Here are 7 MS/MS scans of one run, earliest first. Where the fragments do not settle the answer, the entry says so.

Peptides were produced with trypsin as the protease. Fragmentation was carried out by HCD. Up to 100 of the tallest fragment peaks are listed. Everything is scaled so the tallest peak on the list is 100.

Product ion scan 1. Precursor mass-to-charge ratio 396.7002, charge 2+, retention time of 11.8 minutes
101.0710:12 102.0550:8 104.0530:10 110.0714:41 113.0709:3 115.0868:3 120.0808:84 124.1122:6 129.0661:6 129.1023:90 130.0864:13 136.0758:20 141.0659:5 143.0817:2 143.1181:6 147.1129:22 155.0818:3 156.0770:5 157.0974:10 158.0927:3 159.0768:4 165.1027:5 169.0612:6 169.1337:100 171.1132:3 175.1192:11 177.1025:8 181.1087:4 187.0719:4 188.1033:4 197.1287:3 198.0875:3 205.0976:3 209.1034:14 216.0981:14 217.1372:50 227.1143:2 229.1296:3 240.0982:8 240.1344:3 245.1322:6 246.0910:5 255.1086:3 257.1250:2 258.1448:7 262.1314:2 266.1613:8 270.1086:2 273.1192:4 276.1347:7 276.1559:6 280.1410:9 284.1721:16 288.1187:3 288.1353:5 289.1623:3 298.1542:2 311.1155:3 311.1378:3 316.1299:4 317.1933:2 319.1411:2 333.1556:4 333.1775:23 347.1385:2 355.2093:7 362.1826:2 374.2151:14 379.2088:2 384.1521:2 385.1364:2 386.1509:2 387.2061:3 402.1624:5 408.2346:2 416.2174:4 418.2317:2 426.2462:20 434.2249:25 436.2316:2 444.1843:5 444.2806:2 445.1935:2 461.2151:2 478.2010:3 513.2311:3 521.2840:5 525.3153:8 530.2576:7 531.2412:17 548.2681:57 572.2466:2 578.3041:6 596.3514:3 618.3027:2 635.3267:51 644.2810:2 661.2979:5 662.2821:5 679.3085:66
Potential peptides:
#1 LMNTGEK: secure, 99%
Elemental formula: C32H57N9O12S; Calculated monoisotopic mass: 791.3847 Da; Share of listed intensity explained: 42%; Residues the ladder does not order: none
Ions assigned: 102.0550 imm E; 104.0530 imm M; 129.1023 y1-H2O; 130.0864 y1-NH3; 147.1129 y1; 209.1034 y4-NH3²⁺; 217.1372 a2; 245.1322 b2; 255.1086 NTG-H2O internal; 258.1448 y2-H2O; 270.1086 TGE-H2O internal; 273.1192 NTG internal; 276.1559 y2; 288.1187 TGE internal; 333.1775 y3; 347.1385 MNT internal; 402.1624 NTGE internal; 416.2174 y4-H2O; 434.2249 y4; 530.2576 y5-H2O; 531.2412 y5-NH3; 548.2681 y5; 661.2979 y6-H2O; 662.2821 y6-NH3; 679.3085 y6

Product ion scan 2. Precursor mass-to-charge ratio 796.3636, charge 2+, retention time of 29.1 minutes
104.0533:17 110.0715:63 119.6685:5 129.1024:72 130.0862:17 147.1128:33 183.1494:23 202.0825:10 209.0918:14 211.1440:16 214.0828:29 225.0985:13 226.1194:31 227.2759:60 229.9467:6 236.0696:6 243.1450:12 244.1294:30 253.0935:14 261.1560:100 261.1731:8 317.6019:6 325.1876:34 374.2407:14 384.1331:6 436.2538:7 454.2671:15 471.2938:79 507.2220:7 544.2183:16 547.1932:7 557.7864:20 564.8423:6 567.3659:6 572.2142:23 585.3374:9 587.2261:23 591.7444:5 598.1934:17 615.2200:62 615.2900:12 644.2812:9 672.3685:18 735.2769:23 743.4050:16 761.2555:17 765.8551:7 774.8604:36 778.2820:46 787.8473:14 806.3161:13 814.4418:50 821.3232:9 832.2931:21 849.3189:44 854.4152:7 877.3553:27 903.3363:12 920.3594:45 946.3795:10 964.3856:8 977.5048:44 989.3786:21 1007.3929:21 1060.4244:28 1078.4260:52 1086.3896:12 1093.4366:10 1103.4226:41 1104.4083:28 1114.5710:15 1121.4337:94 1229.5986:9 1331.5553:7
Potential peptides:
#1 (carb)-STMDHYAASNPLNK: probable, 85%
#2 something else: outside chance, 15%
Elemental formula: C66H102N20O24S; Calculated monoisotopic mass: 1590.7097 Da; Share of listed intensity explained: 70%; Residues the ladder does not order: S1-M3
Ions assigned: 104.0533 imm M; 110.0715 imm H; 129.1024 y1-H2O; 130.0862 y1-NH3; 147.1128 y1; 183.1494 PL-CO internal; 202.0825 SN internal; 211.1440 PL internal; 214.0828 b2-H2O; 225.0985 DH-CO internal; 243.1450 y2-H2O; 244.1294 y2-NH3; 253.0935 DH internal; 261.1560 y2; 325.1876 NPL internal; 374.2407 y3; 384.1331 MDH internal; 454.2671 y4-NH3; 471.2938 y4; 557.7864 y10²⁺; 585.3374 y5; 587.2261 a5; 615.2200 b5; 672.3685 y6; 743.4050 y7; 778.2820 b6; 787.8473 prec-NH3²⁺; 814.4418 y8; 821.3232 a7; 849.3189 b7; 920.3594 b8; 977.5048 y9; 989.3786 b9-H2O; 1007.3929 b9; 1093.4366 a10; 1103.4226 b10-H2O; 1104.4083 b10-NH3; 1114.5710 y10; 1121.4337 b10; 1229.5986 y11

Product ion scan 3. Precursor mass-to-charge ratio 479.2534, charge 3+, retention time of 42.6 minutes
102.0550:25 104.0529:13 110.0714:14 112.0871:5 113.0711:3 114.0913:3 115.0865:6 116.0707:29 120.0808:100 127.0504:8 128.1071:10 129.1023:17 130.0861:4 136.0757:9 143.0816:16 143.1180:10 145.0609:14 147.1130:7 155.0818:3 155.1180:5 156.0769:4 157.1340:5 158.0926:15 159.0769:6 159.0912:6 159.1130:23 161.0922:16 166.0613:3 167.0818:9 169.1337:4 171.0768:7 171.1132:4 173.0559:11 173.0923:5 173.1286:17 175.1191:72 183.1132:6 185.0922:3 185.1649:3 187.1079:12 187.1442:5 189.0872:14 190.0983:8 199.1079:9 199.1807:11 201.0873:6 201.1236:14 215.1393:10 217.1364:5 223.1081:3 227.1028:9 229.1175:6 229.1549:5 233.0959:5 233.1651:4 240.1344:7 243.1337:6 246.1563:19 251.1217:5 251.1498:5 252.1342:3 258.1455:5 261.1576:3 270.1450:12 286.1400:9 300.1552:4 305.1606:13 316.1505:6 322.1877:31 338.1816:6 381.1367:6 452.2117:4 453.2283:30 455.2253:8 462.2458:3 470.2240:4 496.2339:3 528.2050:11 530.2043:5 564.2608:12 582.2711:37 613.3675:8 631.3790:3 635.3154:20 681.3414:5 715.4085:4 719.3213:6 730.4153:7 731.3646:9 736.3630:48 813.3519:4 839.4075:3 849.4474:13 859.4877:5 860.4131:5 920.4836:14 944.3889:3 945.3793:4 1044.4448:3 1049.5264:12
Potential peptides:
#1 VTSVEAITDT(-h2o)VYR: uncertain, 45%
#2 VTSVEAITD(-h2o)TVYR: uncertain, 40%
#3 something else: outside chance, 15%
Ions assigned for the leading candidate: 102.0550 imm E; 112.0871 imm R-NH3; 136.0757 imm Y; 158.0926 y1-NH3; 173.1286 a2; 175.1191 y1; 183.1132 b2-H2O; 201.1236 b2; 252.1342 y4-NH3²⁺; 270.1450 b3-H2O; 300.1552 VEA internal; 316.1505 SVE internal; 338.1816 y2; 635.3154 y5; 736.3630 y6; 849.4474 y7; 920.4836 y8; 1049.5264 y9

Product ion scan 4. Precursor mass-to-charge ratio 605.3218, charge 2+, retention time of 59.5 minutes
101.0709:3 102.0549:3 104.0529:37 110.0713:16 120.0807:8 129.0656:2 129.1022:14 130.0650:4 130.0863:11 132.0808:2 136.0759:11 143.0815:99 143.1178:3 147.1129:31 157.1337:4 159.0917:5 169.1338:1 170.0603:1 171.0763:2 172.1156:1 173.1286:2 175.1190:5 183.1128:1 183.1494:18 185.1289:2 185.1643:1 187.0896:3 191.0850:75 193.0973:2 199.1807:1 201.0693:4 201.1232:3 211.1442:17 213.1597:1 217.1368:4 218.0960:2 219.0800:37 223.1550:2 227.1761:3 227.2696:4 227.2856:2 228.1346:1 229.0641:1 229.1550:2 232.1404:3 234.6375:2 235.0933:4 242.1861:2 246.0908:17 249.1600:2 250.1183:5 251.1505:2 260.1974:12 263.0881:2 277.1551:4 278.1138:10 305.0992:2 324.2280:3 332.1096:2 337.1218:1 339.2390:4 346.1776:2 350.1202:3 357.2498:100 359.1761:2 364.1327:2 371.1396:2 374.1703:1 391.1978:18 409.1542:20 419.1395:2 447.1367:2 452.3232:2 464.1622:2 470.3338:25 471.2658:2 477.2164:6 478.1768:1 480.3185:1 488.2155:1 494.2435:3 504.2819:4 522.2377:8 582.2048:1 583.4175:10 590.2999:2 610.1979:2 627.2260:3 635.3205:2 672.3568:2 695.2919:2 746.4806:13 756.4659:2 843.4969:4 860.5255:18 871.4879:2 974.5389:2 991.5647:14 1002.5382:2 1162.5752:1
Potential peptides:
#1 SMMNYLLPLK: secure, 99%
Elemental formula: C55H92N12O14S2; Calculated monoisotopic mass: 1208.6297 Da; Share of listed intensity explained: 70%; Residues the ladder does not order: S1-M2
Ions assigned: 104.0529 imm M; 129.1022 y1-H2O; 130.0863 y1-NH3; 136.0759 imm Y; 147.1129 y1; 183.1494 LP-CO internal; 191.0850 a2; 199.1807 LL-CO internal; 201.0693 b2-H2O; 211.1442 LP internal; 218.0960 MN-CO internal; 219.0800 b2; 227.1761 LL internal; 235.0933 MM-CO internal; 242.1861 y2-H2O; 246.0908 MN internal; 249.1600 YL-CO internal; 250.1183 NY-CO internal; 260.1974 y2; 263.0881 MM internal; 277.1551 YL internal; 278.1138 NY internal; 324.2280 LLP internal; 332.1096 b3-H2O; 339.2390 y3-H2O; 350.1202 b3; 357.2498 y3; 391.1978 NYL internal; 409.1542 MNY internal; 447.1367 b4-NH3; 452.3232 y4-H2O; 464.1622 b4; 470.3338 y4; 504.2819 NYLL internal; 522.2377 MNYL internal; 583.4175 y5; 610.1979 b5-NH3; 627.2260 b5; 746.4806 y6; 843.4969 y7-NH3; 860.5255 y7; 974.5389 y8-NH3; 991.5647 y8

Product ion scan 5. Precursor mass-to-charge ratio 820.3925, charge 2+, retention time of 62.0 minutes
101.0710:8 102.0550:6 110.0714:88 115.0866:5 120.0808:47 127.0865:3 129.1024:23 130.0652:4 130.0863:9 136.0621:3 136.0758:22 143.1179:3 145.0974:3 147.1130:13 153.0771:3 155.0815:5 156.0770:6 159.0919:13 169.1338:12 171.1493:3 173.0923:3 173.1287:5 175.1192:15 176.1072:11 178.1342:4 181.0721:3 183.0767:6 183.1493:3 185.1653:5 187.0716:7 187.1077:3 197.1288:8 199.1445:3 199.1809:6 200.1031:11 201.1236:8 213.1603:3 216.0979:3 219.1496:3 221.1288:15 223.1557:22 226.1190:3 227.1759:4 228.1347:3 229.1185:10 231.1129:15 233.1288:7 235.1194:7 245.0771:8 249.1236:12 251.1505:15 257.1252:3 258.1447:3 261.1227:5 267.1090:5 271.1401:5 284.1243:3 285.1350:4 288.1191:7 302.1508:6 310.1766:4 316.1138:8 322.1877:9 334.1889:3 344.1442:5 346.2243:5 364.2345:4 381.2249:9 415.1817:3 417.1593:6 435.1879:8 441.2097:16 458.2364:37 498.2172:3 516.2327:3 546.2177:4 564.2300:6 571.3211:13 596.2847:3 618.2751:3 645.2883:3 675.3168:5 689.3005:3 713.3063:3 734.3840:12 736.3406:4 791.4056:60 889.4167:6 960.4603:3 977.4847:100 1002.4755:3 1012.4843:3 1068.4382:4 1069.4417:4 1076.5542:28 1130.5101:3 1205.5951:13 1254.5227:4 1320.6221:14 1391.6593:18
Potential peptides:
#1 FTADEVWGYLPGER: secure, 99%
Elemental formula: C76H106N18O23; Calculated monoisotopic mass: 1638.7678 Da; Share of listed intensity explained: 57%; Residues the ladder does not order: F1-T2, P11-E13
Ions assigned: 102.0550 imm E; 120.0808 imm F; 127.0865 PG-CO internal; 136.0758 imm Y; 145.0974 TA-CO internal; 155.0815 PG internal; 159.0919 imm W; 173.0923 TA internal; 175.1192 y1; 187.0716 AD internal; 201.1236 EV-CO internal; 221.1288 a2; 229.1185 EV internal; 231.1129 b2-H2O; 245.0771 DE internal; 249.1236 b2; 284.1243 PGE internal; 288.1191 TAD internal; 302.1508 b3-H2O; 316.1138 ADE internal; 344.1442 DEV internal; 415.1817 ADEV internal; 417.1593 TADE internal; 435.1879 b4; 441.2097 y4-NH3; 458.2364 y4; 546.2177 b5-H2O; 564.2300 b5; 571.3211 y5; 645.2883 b6-H2O; 734.3840 y6; 791.4056 y7; 960.4603 y8-NH3; 977.4847 y8; 1076.5542 y9; 1205.5951 y10; 1320.6221 y11; 1391.6593 y12

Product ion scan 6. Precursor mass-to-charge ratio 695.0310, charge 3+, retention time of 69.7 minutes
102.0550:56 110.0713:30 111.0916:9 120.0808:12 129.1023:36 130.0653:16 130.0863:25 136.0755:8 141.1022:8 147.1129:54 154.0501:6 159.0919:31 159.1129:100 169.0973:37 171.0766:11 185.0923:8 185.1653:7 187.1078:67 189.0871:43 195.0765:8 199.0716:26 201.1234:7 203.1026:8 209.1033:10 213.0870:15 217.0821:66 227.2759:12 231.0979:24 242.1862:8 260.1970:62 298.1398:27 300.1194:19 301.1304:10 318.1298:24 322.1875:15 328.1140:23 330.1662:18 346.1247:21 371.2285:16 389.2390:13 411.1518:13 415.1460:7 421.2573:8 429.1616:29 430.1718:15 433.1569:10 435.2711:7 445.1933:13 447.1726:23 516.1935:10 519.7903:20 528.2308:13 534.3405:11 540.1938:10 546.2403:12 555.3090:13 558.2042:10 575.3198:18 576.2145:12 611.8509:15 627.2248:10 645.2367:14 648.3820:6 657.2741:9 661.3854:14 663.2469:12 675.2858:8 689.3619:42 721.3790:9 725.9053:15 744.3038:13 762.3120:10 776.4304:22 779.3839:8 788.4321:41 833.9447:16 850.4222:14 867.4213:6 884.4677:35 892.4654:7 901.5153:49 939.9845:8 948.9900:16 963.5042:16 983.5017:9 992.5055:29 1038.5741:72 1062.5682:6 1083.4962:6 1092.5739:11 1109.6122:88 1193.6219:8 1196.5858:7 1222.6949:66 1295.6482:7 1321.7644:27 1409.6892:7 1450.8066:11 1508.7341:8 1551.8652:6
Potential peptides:
#1 VSETDTEVIAHLVNWELK: secure, 99%
Elemental formula: C93H147N23O31; Calculated monoisotopic mass: 2082.0633 Da; Share of listed intensity explained: 80%; Residues the ladder does not order: none
Ions assigned: 102.0550 imm E; 110.0713 imm H; 129.1023 y1-H2O; 130.0863 y1-NH3; 147.1129 y1; 159.0919 imm W; 159.1129 a2; 169.0973 b2-H2O; 187.1078 b2; 189.0871 SE-CO internal; 199.0716 SE-H2O internal; 203.1026 ET-CO internal; 209.1033 AH internal; 213.0870 ET-H2O internal; 217.0821 SE internal; 231.0979 ET internal; 242.1862 y2-H2O; 260.1970 y2; 298.1398 b3-H2O; 300.1194 SET-H2O internal; 301.1304 NW internal; 318.1298 SET internal; 322.1875 IAH internal; 328.1140 ETD-H2O internal; 330.1662 TEV internal; 346.1247 ETD internal; 371.2285 y3-H2O; 389.2390 y3; 421.2573 VIAH internal; 430.1718 NWE internal; 433.1569 SETD internal; 435.2711 IAHL internal; 445.1933 DTEV internal; 447.1726 ETDT internal; 519.7903 y8²⁺; 555.3090 y9²⁺; 575.3198 y4; 611.8509 y10²⁺; 661.3854 y11²⁺; 689.3619 y5; 725.9053 y12²⁺; 744.3038 b7-H2O; 762.3120 b7; 776.4304 y13²⁺; 788.4321 y6; 833.9447 y14²⁺; 884.4677 y15²⁺; 901.5153 y7; 939.9845 y16-H2O²⁺; 948.9900 y16²⁺; 983.5017 y17-H2O²⁺; 992.5055 y17²⁺; 1038.5741 y8; 1109.6122 y9; 1222.6949 y10; 1295.6482 b12; 1321.7644 y11; 1450.8066 y12; 1551.8652 y13

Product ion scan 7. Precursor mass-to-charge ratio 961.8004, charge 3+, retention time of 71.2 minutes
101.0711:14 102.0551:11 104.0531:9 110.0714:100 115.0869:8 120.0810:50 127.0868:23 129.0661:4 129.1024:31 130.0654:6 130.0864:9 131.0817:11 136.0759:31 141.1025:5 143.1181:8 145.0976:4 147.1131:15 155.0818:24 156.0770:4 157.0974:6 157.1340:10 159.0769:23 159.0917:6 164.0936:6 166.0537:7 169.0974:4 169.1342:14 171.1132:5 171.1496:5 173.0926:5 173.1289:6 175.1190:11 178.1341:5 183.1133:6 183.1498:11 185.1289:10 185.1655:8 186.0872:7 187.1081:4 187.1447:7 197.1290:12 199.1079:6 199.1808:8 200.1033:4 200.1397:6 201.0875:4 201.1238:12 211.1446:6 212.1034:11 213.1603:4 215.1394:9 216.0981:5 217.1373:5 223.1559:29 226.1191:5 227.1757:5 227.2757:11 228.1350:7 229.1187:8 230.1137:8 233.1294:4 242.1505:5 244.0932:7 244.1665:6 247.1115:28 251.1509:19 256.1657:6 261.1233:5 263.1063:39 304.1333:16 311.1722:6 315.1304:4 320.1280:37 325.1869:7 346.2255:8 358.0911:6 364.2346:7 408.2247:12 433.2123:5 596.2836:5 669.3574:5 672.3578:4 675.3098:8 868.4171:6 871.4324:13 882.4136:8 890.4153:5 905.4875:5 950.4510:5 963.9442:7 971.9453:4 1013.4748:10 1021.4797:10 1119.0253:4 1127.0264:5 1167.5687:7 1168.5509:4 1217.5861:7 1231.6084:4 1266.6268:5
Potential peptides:
#1 ALAAGADVVHFDVMDNHYVPNLTIGPM(ox): probable, 95%
Elemental formula: C128H195N33O39S2; Calculated monoisotopic mass: 2882.3731 Da; Share of listed intensity explained: 38%; Residues the ladder does not order: A1-L2, A4-V8, V9-H10, F11-H17, P20-N21, L22-T23
Ions assigned: 102.0551 y1-CH4SO; 104.0531 imm M; 110.0714 imm H; 120.0810 imm F; 136.0759 imm Y; 157.1340 a2; 166.0537 y1; 185.1289 b2; 199.1079 y2-CH4SO; 200.1033 AAG internal; 244.0932 GAD internal; 256.1657 b3; 263.1063 y2; 311.1722 VPN internal; 315.1304 AGAD internal; 320.1280 y3; 325.1869 PNL internal; 433.2123 y4; 669.3574 b8; 882.4136 b17²⁺; 905.4875 b10; 963.9442 b18²⁺; 1013.4748 b19²⁺; 1119.0253 b21²⁺; 1217.5861 b23-NH3²⁺